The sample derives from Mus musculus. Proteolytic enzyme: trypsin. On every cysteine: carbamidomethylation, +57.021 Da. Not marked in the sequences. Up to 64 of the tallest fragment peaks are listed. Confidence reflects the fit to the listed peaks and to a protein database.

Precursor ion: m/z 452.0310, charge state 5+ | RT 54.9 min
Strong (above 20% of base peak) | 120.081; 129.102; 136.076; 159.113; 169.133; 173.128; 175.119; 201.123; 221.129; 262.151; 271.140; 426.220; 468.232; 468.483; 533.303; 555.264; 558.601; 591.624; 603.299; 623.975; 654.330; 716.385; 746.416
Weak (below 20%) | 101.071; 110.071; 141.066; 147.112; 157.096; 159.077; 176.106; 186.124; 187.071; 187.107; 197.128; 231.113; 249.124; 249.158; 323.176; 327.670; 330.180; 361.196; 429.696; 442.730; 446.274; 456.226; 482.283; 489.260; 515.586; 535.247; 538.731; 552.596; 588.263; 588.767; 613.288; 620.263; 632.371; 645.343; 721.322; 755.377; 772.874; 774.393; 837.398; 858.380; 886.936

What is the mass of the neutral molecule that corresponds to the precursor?
2255.119 Da = 5 × (m/z − 1.00728).

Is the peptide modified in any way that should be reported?
No.

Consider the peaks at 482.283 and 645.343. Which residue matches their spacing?
Peak-to-peak difference 163.060; matches tyrosine (Y), residue mass 163.063.

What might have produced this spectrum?
TVSVPVEGRPHGEHEYHLGR
Assignment confidence: high, 99%

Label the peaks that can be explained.
Imm-H 110.07, Imm-Y 136.08, a2 173.13, y1 175.12, b2 201.12, y5++ 323.18, y7++ 456.23, y4 482.28, y13+++ 515.59, y14+++ 558.60, y15+++ 591.62, y16+++ 623.98, y5 645.34, y13++ 772.87, y6 774.39, y14++ 837.40, y15++ 886.94
Apparently also in the isolation window: GVNVSALSR/2 at m/z 451.76, with b2 157.10, y2 262.15, b3 271.14, y4 446.27, y5 533.30, y6 632.37, y7 746.42